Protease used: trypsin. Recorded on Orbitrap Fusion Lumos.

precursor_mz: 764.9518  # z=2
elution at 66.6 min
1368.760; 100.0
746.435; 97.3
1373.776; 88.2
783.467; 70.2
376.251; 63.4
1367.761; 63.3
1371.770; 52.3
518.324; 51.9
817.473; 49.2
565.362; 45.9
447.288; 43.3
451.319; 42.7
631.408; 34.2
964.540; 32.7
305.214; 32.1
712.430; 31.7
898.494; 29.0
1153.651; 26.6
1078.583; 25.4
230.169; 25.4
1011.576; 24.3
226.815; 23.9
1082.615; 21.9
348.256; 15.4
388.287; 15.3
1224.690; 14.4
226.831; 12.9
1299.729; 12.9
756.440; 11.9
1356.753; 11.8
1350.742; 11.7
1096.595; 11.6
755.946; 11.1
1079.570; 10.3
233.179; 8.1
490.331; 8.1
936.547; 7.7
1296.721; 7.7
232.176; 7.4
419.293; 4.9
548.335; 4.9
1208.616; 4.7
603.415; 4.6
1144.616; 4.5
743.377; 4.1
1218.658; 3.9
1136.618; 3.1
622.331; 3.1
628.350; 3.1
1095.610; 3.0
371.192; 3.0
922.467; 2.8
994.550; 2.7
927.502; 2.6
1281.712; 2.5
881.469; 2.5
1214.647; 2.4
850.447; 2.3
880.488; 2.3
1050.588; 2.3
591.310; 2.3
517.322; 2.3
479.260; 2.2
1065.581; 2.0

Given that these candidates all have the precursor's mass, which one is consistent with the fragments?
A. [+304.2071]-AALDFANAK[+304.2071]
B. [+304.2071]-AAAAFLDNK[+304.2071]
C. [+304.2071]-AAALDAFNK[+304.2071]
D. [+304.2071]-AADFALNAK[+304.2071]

C, i.e. [+304.2071]-AAALDAFNK[+304.2071].

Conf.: confident, 99%
Peaks accounted for:
- b5, 746.44
- y4, 783.47
- b1, 376.25
- b3, 518.32
- b6, 817.47
- y2, 565.36
- b2, 447.29
- y1, 451.32
- b4, 631.41
- b7, 964.54
- whole tag, 305.21
- y3, 712.43
- y5, 898.49
- y8, 1153.65
- b8, 1078.58
- y6, 1011.58
- y7, 1082.62
- a1, 348.26
- precursor-NH3(2+), 756.44
- precursor-H2O(2+), 755.95
- a3, 490.33
- a7, 936.55
- a2, 419.29
- y2-NH3, 548.34
- a4, 603.42
- y8-NH3, 1136.62
- int AALD, 371.19
- y6-NH3, 994.55
- y5-NH3, 881.47
- y5-H2O, 880.49
- a8, 1050.59
- y7-NH3, 1065.58